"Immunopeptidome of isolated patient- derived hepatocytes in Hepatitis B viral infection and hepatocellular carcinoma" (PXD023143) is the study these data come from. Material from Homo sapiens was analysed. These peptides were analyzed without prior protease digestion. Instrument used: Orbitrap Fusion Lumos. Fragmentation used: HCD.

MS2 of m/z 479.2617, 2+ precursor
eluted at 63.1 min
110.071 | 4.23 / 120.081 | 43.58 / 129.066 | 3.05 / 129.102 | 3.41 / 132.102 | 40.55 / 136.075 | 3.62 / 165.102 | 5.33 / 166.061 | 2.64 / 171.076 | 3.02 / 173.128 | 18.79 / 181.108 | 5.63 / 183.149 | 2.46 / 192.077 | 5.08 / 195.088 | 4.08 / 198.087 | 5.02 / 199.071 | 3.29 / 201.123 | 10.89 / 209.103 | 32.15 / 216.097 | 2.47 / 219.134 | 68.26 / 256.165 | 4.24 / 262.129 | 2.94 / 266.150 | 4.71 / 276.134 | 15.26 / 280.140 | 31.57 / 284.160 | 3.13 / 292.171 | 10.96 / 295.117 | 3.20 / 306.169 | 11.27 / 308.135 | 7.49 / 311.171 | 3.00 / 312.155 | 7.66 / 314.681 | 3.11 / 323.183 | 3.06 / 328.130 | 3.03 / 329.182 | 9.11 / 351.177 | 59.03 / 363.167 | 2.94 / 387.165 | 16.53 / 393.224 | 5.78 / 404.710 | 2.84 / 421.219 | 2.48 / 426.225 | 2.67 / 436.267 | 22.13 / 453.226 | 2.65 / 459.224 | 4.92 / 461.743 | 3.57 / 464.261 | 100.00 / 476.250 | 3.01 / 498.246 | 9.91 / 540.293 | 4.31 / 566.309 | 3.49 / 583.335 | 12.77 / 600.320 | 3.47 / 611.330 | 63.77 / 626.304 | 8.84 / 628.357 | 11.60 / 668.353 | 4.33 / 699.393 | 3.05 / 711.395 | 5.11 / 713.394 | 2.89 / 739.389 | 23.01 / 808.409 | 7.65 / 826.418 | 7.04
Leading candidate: AHAAIFQSL, 99%
Mods: none | Calculated monoisotopic mass: 956.5080 Da | Precursor error: +0.9 ppm | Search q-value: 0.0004 | Measured neutral mass: 956.509 Da
Assignments: 110.071 -> immonium H | 120.081 -> immonium F | 132.102 -> y1 | 181.108 -> a2 | 198.087 -> QS-H2O internal | 201.123 -> y2-H2O | 209.103 -> b2 | 216.097 -> QS internal | 219.134 -> y2 | 256.165 -> AAI internal | 262.129 -> b3-H2O | 276.134 -> FQ internal | 280.140 -> b3 | 306.169 -> b6 2+ | 323.183 -> a4 | 329.182 -> y3-H2O | 351.177 -> b4 | 363.167 -> FQS internal | 393.224 -> HAAI internal | 404.710 -> b8-H2O 2+ | 436.267 -> a5 | 464.261 -> b5 | 476.250 -> y4-H2O | 583.335 -> a6 | 611.330 -> b6 | 711.395 -> a7 | 739.389 -> b7 | 808.409 -> b8-H2O | 826.418 -> b8